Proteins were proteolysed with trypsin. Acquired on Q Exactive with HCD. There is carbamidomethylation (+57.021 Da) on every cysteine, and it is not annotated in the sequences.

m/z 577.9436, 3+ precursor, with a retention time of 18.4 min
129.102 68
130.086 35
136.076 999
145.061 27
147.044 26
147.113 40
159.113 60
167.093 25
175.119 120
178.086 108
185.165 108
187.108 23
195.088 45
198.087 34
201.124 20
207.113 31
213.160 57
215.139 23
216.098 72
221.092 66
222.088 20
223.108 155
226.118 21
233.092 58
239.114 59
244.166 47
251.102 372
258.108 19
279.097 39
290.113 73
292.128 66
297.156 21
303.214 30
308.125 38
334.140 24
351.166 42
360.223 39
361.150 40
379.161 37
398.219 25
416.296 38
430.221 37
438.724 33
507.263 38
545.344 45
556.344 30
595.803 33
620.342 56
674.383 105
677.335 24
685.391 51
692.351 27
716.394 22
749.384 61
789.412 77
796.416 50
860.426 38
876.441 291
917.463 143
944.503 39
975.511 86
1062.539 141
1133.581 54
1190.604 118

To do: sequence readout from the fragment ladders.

Precursor record: m/z 577.9436 | charge 3+ | neutral mass 1730.809 Da.

Starting from water plus a proton (19.018), the y series reads from the C-terminus:
y1 175.119: +156.101 = R
y2 303.214: +128.095 = K
y3 416.296: +113.082 = L/I
y4 545.344: +129.048 = E
y5 674.383: +129.039 = E
y6 789.412: +115.029 = D
y7 876.441: +87.029 = S
y8 975.511: +99.070 = V
y9 1062.539: +87.028 = S
y10 1133.581: +71.042 = A
y11 1190.604: +57.023 = G
Intact peptide (MH+) less the final y ion: 541.21 = a gap, left open

Reading the b ions from the N-terminus, with a proton (1.007) as the start:
b2 251.102: +250.095 = possibly S + Y (order not shown)
b3 308.125: +57.023 = G
b4 379.161: +71.036 = A

Given the precursor mass, the b ion at 379.161 and the y ion at 1190.604 break bonds that are 163.06 apart: Y

These singly charged ions give only part of the sequence: {250.095}GAYGASVSDEELKR. Leu and Ile weigh the same, so both are written L.

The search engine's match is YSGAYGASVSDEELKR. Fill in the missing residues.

250.095: YS, 250.095 by calculation
Its calculated mass is 1730.811 Da, and the precursor gives 1730.809.

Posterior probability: 99%
Labelled peaks:
Y immonium	136.076
internal SG	145.061
internal SV-CO	159.113
y1	175.119
internal SV	187.108
internal SGA-H2O	198.087
internal SGA	216.098
internal YG	221.092
a2	223.108
b2-H2O	233.092
b2	251.102
b3-H2O	290.113
internal GAY	292.128
y2	303.214
b3	308.125
a4	351.166
b4-H2O	361.150
b4	379.161
y3	416.296
y7^2	438.724
y4	545.344
y11^2	595.803
y5	674.383
y12^2	677.335
y6	789.412
y7	876.441
y8	975.511
y9	1062.539
y10	1133.581
y11	1190.604